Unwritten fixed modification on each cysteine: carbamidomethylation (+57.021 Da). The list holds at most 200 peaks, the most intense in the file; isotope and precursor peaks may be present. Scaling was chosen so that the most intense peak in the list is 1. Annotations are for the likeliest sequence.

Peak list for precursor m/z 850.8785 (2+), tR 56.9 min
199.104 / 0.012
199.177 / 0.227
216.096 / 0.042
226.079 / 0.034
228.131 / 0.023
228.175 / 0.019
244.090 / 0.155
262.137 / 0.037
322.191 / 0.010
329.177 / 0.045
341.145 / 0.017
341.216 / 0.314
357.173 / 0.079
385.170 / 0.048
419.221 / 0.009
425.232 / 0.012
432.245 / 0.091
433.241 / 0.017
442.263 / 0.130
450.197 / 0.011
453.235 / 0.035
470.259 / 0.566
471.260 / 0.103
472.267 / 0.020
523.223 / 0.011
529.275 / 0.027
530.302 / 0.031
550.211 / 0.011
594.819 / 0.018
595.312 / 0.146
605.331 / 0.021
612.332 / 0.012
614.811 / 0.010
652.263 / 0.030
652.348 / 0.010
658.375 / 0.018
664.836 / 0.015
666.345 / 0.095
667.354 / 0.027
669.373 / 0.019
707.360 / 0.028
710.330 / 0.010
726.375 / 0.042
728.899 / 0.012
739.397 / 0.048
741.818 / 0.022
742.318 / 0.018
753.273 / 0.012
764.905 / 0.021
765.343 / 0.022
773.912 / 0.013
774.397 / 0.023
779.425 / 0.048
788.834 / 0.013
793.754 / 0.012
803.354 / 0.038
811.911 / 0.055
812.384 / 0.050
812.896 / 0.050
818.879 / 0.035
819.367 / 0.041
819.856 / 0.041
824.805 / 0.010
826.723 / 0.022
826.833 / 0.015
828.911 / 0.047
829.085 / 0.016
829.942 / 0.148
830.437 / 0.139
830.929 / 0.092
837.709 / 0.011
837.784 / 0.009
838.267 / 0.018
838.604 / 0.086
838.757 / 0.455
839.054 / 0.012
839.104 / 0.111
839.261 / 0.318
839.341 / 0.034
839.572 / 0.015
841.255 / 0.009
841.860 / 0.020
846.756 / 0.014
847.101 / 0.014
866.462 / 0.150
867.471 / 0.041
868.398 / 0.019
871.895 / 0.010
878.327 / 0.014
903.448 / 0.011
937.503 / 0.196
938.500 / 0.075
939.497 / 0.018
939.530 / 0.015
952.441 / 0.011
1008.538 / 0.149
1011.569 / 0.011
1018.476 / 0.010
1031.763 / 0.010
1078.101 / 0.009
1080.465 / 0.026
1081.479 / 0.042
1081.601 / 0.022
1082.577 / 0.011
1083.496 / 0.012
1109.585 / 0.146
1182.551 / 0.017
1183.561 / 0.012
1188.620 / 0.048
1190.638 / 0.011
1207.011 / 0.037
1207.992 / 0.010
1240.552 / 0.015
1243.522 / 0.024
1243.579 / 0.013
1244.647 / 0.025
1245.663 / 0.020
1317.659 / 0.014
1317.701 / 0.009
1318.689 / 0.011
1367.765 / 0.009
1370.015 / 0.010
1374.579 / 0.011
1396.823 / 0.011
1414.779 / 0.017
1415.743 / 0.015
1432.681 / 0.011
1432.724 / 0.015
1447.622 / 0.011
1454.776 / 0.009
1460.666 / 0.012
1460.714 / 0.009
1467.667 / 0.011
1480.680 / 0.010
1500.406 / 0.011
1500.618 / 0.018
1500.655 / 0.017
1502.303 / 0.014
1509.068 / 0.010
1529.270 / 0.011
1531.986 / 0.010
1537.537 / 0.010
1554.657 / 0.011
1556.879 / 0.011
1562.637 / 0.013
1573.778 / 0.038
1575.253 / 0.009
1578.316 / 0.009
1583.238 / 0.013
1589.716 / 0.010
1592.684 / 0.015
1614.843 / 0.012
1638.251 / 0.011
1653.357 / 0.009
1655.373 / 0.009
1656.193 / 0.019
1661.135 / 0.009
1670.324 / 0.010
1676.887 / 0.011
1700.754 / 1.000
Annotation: b3 329.177; y4 523.223; y5 652.263; y11-H2O^2 741.818; y11-H2O^2 M+1 742.318; y6 765.343; parent-H2O^2 841.860; y8 1080.465; y9 1243.522; y11 1500.618; b12 1554.657; parent 1700.754
Plausible peptides:
- SIQEYEWIECESK: 90%
Monoisotopic mass: 1699.7400 Da
Precursor error: +1.5 ppm
Matched intensity: 16%
Bond coverage: 8 of 12
From protein: Transcription elongation factor Spt5 (CPM_0190, A0A1N5SGR9)
Location: 2-14
Measured neutral mass: 1699.742 Da

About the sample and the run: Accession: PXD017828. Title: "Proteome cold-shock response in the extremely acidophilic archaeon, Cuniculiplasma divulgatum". This one is from Cuniculiplasma divulgatum. Recorded for this sample: strain: S5 (JCM 30642T); material: cells; medium: modified DSMZ medium 88. Digestion was done with trypsin.